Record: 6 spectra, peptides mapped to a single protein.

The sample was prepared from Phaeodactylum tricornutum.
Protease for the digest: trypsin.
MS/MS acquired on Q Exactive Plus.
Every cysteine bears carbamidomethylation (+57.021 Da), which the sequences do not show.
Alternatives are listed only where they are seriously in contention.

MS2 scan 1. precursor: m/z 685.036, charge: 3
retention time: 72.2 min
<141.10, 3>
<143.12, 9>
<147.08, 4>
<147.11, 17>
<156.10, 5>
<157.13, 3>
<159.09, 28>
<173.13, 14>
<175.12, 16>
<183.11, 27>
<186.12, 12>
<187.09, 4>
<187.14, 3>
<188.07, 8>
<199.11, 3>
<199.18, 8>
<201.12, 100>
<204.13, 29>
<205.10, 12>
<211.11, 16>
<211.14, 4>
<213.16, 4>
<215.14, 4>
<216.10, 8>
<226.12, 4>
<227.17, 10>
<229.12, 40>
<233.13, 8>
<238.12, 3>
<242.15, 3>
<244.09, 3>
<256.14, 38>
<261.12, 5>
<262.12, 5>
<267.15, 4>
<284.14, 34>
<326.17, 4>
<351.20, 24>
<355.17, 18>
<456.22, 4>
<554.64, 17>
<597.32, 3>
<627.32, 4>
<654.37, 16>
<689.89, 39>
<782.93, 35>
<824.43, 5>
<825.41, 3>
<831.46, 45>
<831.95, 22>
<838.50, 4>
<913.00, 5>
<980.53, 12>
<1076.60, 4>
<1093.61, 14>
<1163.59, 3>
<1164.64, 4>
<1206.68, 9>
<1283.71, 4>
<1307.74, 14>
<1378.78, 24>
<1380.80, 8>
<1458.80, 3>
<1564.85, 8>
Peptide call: EVYPWATIIRPTQFFGK, 99%
Peak labels: 147.11 (y1) | 159.09 (imm W) | 186.12 (y2-H2O) | 187.14 (internal-TI-CO) | 199.11 (internal-PT) | 199.18 (internal-II-CO) | 201.12 (a2) | 204.13 (y2) | 205.10 (internal-FG) | 211.11 (b2-H2O) | 215.14 (internal-TI) | 227.17 (internal-II) | 229.12 (b2) | 233.13 (internal-YP-CO) | 256.14 (internal-PW-CO) | 261.12 (internal-YP) | 284.14 (internal-PW) | 351.20 (y3) | 355.17 (internal-PWA) | 456.22 (internal-PWAT) | 554.64 (y14^3+) | 654.37 (y11^2+) | 689.89 (y12^2+) | 782.93 (y13^2+) | 824.43 (y7) | 831.46 (y14^2+) | 913.00 (y15^2+) | 980.53 (y8) | 1093.61 (y9) | 1307.74 (y11) | 1378.78 (y12) | 1564.85 (y13)

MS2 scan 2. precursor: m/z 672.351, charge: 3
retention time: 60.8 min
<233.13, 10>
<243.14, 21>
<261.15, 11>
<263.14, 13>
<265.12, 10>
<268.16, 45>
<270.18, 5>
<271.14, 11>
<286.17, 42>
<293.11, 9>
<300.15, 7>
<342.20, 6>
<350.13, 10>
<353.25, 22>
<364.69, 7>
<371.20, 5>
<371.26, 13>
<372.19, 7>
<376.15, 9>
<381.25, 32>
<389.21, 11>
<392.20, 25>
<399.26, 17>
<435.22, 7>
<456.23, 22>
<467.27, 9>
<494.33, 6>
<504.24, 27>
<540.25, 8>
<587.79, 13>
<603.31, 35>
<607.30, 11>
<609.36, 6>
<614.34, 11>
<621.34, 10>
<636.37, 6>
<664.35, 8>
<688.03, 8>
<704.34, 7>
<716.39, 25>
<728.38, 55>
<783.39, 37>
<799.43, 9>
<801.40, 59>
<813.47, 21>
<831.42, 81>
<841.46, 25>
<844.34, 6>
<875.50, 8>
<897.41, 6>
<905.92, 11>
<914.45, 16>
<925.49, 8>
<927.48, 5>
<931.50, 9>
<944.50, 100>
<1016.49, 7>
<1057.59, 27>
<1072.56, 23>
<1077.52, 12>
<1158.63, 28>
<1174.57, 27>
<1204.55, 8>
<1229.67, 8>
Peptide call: NRPVFNLPYDYYAAIAK, 99%
Peak labels: 364.69 (b6^2+) | 467.27 (b4) | 587.79 (y10^2+) | 614.34 (b5) | 636.37 (y6) | 728.38 (b6) | 799.43 (y7) | 813.47 (a7) | 841.46 (b7) | 914.45 (y8) | 1077.52 (y9) | 1174.57 (y10)
Probably mixed in: LATIIDIVDQNK [z=2] - 261.15 (y2) | 286.17 (b3) | 389.21 (y3) | 399.26 (b4) | 504.24 (y4) | 603.31 (y5) | 716.39 (y6) | 831.42 (y7) | 944.50 (y8) | 1057.59 (y9) | 1158.63 (y10) | 1229.67 (y11)

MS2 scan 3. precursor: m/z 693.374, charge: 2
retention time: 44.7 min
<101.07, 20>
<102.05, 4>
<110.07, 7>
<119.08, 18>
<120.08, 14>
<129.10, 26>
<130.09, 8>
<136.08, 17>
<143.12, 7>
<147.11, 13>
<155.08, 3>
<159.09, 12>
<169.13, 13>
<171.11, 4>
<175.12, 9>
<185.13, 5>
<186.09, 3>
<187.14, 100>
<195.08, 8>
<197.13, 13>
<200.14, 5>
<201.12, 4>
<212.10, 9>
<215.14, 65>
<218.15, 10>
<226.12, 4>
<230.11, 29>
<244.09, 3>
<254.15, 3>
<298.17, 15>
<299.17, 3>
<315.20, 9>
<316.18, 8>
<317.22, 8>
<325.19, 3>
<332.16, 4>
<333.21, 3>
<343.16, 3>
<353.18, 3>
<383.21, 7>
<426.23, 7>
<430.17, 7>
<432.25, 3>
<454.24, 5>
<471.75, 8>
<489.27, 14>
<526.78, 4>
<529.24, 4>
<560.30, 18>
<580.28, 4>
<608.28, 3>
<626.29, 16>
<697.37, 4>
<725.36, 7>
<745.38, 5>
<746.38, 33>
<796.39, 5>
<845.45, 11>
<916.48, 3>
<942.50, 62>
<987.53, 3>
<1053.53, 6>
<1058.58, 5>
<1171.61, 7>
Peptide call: TLTQPVWAGDVAK, 99%
Peak labels: 101.07 (imm Q) | 129.10 (y1-H2O) | 130.09 (y1-NH3) | 143.12 (internal-VA-CO) | 147.11 (y1) | 159.09 (imm W) | 171.11 (internal-VA) | 187.14 (a2) | 197.13 (b2-H2O) | 200.14 (y2-H2O) | 201.12 (y2-NH3) | 212.10 (internal-TQ-H2O) | 215.14 (b2) | 218.15 (y2) | 226.12 (internal-QP) | 230.11 (internal-TQ) | 244.09 (internal-AGD) | 298.17 (b3-H2O) | 316.18 (b3) | 317.22 (y3) | 325.19 (internal-QPV) | 343.16 (internal-AGDV) | 383.21 (internal-PVW) | 426.23 (b4-H2O) | 430.17 (internal-WAGD) | 454.24 (internal-PVWA) | 471.75 (y9^2+) | 489.27 (y5) | 526.78 (y10-H2O^2+) | 560.30 (y6) | 626.29 (internal-PVWAGD) | 746.38 (y7) | 845.45 (y8) | 942.50 (y9) | 1053.53 (y10-NH3) | 1171.61 (y11)

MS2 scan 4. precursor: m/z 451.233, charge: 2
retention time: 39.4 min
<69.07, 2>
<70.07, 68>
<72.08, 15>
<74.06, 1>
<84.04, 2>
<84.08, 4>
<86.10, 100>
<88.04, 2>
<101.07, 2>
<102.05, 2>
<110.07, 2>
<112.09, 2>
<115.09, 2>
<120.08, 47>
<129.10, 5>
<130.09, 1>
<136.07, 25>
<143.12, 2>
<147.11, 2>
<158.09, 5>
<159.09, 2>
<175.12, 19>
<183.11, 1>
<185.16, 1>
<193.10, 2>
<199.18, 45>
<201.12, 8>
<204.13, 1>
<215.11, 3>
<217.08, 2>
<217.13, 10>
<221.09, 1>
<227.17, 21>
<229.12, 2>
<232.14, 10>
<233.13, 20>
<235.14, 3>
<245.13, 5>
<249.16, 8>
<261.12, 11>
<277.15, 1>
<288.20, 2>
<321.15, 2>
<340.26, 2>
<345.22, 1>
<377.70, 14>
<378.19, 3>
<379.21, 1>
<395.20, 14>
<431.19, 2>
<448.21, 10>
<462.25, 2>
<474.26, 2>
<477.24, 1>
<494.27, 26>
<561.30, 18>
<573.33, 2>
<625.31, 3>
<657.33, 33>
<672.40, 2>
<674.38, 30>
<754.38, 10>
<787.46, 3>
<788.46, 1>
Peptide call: FPYVGYR, 99%
Peak labels: 70.07 (imm P) | 72.08 (imm V) | 112.09 (imm R-NH3) | 120.08 (imm F) | 136.07 (imm Y) | 158.09 (y1-NH3) | 175.12 (y1) | 193.10 (internal-GY-CO) | 217.13 (a2) | 221.09 (internal-GY) | 233.13 (internal-PY-CO) | 245.13 (b2) | 261.12 (internal-PY) | 321.15 (y2-NH3) | 377.70 (y6^2+) | 395.20 (y3) | 477.24 (y4-NH3) | 494.27 (y4) | 657.33 (y5) | 754.38 (y6)

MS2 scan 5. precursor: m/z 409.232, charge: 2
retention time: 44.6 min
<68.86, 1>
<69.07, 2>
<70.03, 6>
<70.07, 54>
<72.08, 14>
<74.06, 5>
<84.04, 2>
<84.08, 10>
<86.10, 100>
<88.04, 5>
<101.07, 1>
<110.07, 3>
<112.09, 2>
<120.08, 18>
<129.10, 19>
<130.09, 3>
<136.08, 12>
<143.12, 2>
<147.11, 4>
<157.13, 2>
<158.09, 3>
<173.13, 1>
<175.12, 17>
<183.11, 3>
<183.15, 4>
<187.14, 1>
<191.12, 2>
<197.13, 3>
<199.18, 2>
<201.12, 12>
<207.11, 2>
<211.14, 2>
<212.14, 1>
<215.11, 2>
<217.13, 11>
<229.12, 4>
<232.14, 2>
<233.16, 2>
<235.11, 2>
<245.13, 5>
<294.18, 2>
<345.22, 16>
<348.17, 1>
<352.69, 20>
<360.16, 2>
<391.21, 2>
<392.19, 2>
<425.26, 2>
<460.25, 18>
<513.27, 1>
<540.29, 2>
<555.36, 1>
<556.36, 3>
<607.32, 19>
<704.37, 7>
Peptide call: IPFDLGR, 99%
Peak labels: 70.07 (imm P) | 86.10 (imm L/I) | 88.04 (imm D) | 112.09 (imm R-NH3) | 120.08 (imm F) | 158.09 (y1-NH3) | 175.12 (y1) | 183.15 (a2) | 201.12 (internal-DL-CO) | 211.14 (b2) | 215.11 (y2-NH3) | 217.13 (internal-PF-CO) | 229.12 (internal-DL) | 232.14 (y2) | 245.13 (internal-PF) | 345.22 (y3) | 352.69 (y6^2+) | 360.16 (internal-PFD) | 460.25 (y4) | 607.32 (y5) | 704.37 (y6)

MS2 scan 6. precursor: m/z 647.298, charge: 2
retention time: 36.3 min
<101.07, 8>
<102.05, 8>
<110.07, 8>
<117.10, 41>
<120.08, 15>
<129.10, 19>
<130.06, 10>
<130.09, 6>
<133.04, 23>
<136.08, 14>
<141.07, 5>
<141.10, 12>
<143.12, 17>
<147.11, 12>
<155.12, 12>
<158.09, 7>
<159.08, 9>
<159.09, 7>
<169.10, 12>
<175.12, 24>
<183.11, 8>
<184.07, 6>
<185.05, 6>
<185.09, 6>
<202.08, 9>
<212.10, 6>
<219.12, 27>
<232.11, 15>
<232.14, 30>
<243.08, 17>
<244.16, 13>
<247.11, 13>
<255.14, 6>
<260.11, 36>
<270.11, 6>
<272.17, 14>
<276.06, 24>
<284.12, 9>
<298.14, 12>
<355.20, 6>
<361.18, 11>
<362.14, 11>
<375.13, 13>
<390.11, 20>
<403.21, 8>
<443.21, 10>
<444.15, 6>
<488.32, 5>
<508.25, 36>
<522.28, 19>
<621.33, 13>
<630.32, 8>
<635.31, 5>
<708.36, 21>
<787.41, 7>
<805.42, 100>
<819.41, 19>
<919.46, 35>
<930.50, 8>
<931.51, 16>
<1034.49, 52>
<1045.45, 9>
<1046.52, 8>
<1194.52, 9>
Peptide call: VCDNPSIFEGR, 99%
Peak labels: 102.05 (imm E) | 120.08 (imm F) | 133.04 (imm C(cam)) | 158.09 (y1-NH3) | 175.12 (y1) | 185.09 (internal-PS) | 212.10 (internal-NP) | 232.11 (a2) | 232.14 (y2) | 260.11 (b2) | 276.06 (internal-CD) | 361.18 (y3) | 375.13 (b3) | 390.11 (internal-CDN) | 403.21 (y7^2+) | 508.25 (y4) | 621.33 (y5) | 708.36 (y6) | 787.41 (y7-H2O) | 805.42 (y7) | 919.46 (y8) | 1034.49 (y9) | 1194.52 (y10)

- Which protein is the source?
  NAD-dependent epimerase/dehydratase domain-containing protein (PHATRDRAFT_17671, B7FQ48).

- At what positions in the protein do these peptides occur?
  IPFDLGR (96-102), FPYVGYR (145-151), EVYPWATIIRPTQFFGK (208-224), TLTQPVWAGDVAK (250-262), VCDNPSIFEGR (267-277), NRPVFNLPYDYYAAIAK (303-319).

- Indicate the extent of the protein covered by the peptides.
  72 of 397 residues; coverage 18%.